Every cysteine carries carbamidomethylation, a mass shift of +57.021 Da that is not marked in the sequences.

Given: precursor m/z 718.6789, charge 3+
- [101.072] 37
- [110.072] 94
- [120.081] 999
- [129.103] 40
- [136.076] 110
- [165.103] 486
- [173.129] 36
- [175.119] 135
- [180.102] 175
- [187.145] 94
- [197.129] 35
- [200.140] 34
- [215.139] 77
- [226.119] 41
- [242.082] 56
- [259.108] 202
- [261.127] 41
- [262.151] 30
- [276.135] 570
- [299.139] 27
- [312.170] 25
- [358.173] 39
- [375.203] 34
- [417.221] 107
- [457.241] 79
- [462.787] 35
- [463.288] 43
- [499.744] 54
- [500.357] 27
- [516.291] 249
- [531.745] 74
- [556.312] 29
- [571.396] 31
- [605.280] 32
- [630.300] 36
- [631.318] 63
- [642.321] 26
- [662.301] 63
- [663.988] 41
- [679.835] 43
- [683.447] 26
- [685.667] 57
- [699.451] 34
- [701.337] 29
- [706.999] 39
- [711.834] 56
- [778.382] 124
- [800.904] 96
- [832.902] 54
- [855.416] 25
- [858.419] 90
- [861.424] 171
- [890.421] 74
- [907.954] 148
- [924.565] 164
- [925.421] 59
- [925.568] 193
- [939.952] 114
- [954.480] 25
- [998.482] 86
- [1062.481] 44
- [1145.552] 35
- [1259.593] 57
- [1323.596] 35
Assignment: FQVDK[GG]VNFHM[Oxidation]FDVGGQR [99%]
Molecular formula: C95H140N28O28S
Monoisotopic mass: 2153.0113 Da
Cleavages seen: 13 of 16
Order not shown by the fragments: F1-Q2, G14-Q16
Fragment matches:
  101.072 imm. Q
  110.072 imm. H
  120.081 imm. F
  175.119 y1
  259.108 b2-17
  276.135 b2
  358.173 b3-17
  375.203 b3
  417.221 y4
  457.241 int(VDK[GG])
  499.744 y9-64(2+)
  516.291 y5
  531.745 y9(2+)
  556.312 int(VDK[GG]V)
  605.280 y10(2+)
  630.300 y11-64(2+)
  631.318 y6
  662.301 y11(2+)
  679.835 y12-64(2+)
  711.834 y12(2+)
  778.382 y7
  800.904 y13-64(2+)
  832.902 y13(2+)
  858.419 y14-64(2+)
  861.424 y8-64
  890.421 y14(2+)
  907.954 y15-64(2+)
  925.421 y8
  939.952 y15(2+)
  998.482 y9-64
  1062.481 y9
  1145.552 y10-64
  1259.593 y11-64
  1323.596 y11

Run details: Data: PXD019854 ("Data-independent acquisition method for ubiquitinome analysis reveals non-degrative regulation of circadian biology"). The sample derives from Homo sapiens. The proteins underwent trypsin digestion. Instrument: Q Exactive, HCD.